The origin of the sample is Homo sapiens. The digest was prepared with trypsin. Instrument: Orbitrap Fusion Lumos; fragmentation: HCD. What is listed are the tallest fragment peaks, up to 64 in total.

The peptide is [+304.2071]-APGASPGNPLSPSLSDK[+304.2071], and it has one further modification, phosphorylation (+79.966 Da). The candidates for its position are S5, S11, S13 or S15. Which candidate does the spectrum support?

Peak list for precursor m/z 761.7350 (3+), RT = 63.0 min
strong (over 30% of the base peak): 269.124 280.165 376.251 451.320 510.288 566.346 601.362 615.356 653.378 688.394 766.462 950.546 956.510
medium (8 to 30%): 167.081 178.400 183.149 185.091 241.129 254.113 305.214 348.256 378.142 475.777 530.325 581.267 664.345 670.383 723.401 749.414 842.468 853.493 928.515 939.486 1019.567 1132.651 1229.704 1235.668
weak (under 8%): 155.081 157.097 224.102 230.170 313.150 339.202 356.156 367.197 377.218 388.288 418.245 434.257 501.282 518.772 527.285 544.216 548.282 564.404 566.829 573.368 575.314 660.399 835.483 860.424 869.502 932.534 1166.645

With the modification at S11, the peptide reads [+304.2071]-APGASPGNPLS[+79.9663]PSLSDK[+304.2071]. With the modification on S11 there is a fit to y6++ at 475.777, y5+ at 853.493 and y6+ at 950.546; with it on S13 there is not. Modification at S11 explains y3+ at 653.378, y4+ at 766.462 and y6+ at 950.546; modification at S15 does not. Ion(s) y9++ at 664.345, b5+ at 688.394 and b8+ at 956.510: match for S11, no match for S5.

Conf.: 99%
Assigned peaks: 688.394 = b5+ | 956.510 = b8+ | 376.251 = b1+ | 653.378 = y3+ | 950.546 = y6+ | 510.288 = y7-H3PO4++ | 451.320 = y1+ | 601.362 = b4+ | 766.462 = y4+ | 615.356 = y9-H3PO4++ | 269.124 = int. PGN | 566.346 = y2+ | 853.493 = y5+ | 1019.567 = y7-H3PO4+ | 475.777 = y6++ | 1235.668 = b11-H3PO4+ | 670.383 = b5-H2O+ | 1229.704 = y9-H3PO4+ | 378.142 = int. PLS[+79.9663] | 664.345 = y9++ | 842.468 = b7+ | 749.414 = y12-H3PO4++ | 928.515 = a8+ | 1132.651 = y8-H3PO4+ | 939.486 = b8-NH3+ | 305.214 = whole tag | 530.325 = b3+ | 348.256 = a1+ | 167.081 = int. SP-H2O | 185.091 = int. SP | 660.399 = a5+ | 573.368 = a4+ | 155.081 = int. PG | 157.097 = int. SP-CO | 932.534 = y6-H2O+ | 566.829 = y8-H3PO4++ | 1166.645 = b10+ | 356.156 = int. SPGN | 418.245 = y5-H2O++ | 313.150 = int. PGAS | 835.483 = y5-H2O+